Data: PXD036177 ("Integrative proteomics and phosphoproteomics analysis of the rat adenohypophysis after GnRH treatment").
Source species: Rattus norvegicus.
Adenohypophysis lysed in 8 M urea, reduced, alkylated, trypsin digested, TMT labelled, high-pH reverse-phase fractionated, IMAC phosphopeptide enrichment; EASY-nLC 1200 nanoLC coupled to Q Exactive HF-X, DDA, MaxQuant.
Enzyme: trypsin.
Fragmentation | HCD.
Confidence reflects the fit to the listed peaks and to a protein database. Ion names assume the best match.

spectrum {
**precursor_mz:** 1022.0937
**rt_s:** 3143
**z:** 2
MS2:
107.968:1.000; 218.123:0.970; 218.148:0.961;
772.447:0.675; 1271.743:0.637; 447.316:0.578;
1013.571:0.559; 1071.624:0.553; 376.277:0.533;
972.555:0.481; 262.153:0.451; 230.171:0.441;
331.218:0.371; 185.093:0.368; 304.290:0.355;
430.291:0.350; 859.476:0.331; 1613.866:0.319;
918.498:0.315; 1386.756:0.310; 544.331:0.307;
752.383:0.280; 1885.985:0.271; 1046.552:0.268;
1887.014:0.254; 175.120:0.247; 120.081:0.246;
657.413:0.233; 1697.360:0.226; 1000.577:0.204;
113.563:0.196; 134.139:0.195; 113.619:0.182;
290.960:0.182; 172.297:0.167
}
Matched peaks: 175.120 y1; 230.171 intact tag; 262.153 y2; 331.218 b1; 430.291 b2; 544.331 b3; 657.413 b4; 772.447 b5; 859.476 b6; 972.555 b7; 1013.571 p-17^2; 1071.624 b8; 1271.743 y11; 1386.756 y12; 1613.866 y14
Interpretation: [TMT6plex]-TVNLDSLVLQQVLESR
Chance of being right: 0.90
Competing matches: none found
PTMs: a TMT 6/10/11-plex tag on the N-terminus
Chemical formula: C86[13C]4H156N23[15N]O29
Monoisotopic mass: 2042.1575 Da
Mass error: +7.5 ppm
Cleavages seen: 10 of 15
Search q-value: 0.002
From protein: Gasdermin E (Gsdme, F1MAG0)
Protein's organism: Rattus norvegicus
Measured neutral mass: 2042.173 Da
Stretches of unproven order: L9-E14